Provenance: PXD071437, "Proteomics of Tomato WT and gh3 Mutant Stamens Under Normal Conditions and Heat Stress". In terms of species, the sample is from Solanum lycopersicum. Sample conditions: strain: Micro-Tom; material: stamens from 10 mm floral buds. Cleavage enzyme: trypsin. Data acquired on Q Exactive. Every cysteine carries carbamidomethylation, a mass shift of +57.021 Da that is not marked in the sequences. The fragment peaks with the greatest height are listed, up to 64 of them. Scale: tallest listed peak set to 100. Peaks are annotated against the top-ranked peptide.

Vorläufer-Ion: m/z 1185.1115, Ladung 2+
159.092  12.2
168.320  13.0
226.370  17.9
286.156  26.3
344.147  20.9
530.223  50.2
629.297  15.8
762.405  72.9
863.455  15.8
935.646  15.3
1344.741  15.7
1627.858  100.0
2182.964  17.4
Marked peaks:
159.09,immonium W
286.16,b2
344.15,int(VDE)
530.22,b4
629.30,b5
762.41,y6
863.46,y7
1344.74,y11
1627.86,y14
Proposed peptides:
1. WVDEVIPDAPWVVTPEFIEK	0.90
Monoisotopic mass: 2368.1991 Da; Precursor error: +3.9 ppm; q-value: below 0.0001